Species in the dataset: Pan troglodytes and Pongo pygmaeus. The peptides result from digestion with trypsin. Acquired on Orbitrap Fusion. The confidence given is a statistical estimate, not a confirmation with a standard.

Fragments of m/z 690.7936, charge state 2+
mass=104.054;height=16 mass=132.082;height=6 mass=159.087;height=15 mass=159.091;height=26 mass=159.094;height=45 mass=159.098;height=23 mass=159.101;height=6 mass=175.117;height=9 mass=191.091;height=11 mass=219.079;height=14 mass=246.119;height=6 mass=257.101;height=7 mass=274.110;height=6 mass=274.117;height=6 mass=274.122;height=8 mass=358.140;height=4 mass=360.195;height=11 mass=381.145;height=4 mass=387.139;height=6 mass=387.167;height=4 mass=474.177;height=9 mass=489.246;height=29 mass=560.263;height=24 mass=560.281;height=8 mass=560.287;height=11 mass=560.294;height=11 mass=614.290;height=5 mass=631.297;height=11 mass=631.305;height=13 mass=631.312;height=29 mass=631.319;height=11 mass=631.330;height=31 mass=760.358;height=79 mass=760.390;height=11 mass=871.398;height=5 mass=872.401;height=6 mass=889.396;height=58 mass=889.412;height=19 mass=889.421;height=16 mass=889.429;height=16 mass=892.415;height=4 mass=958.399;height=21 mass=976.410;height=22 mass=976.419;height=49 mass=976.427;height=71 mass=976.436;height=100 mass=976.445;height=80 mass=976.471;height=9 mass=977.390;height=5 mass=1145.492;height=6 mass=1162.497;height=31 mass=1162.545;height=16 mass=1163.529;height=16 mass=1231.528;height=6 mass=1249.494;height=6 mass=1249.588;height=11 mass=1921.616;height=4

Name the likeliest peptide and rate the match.
MSWSEEAAENAR
How sure: 99%

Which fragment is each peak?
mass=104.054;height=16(immonium M) mass=132.082;height=6(?) mass=159.087;height=15(?) mass=159.091;height=26(immonium W) mass=159.094;height=45(?) mass=159.098;height=23(?) mass=159.101;height=6(?) mass=175.117;height=9(y1) mass=191.091;height=11(?) mass=219.079;height=14(b2) mass=246.119;height=6(?) mass=257.101;height=7(?) mass=274.110;height=6(?) mass=274.117;height=6(?) mass=274.122;height=8(?) mass=358.140;height=4(?) mass=360.195;height=11(y3) mass=381.145;height=4(?) mass=387.139;height=6(?) mass=387.167;height=4(?) mass=474.177;height=9(b4-H2O) mass=489.246;height=29(y4) mass=560.263;height=24(?) mass=560.281;height=8(y5) mass=560.287;height=11(?) mass=560.294;height=11(?) mass=614.290;height=5(y6-NH3) mass=631.297;height=11(?) mass=631.305;height=13(?) mass=631.312;height=29(?) mass=631.319;height=11(y6) mass=631.330;height=31(?) mass=760.358;height=79(y7) mass=760.390;height=11(?) mass=871.398;height=5(y8-H2O) mass=872.401;height=6(?) mass=889.396;height=58(y8) mass=889.412;height=19(?) mass=889.421;height=16(?) mass=889.429;height=16(?) mass=892.415;height=4(?) mass=958.399;height=21(?) mass=976.410;height=22(?) mass=976.419;height=49(?) mass=976.427;height=71(?) mass=976.436;height=100(y9) mass=976.445;height=80(?) mass=976.471;height=9(?) mass=977.390;height=5(?) mass=1145.492;height=6(y10-NH3) mass=1162.497;height=31(y10) mass=1162.545;height=16(?) mass=1163.529;height=16(?) mass=1231.528;height=6(y11-H2O) mass=1249.494;height=6(?) mass=1249.588;height=11(?) mass=1921.616;height=4(?)

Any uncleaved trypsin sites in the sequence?
The peptide contains none.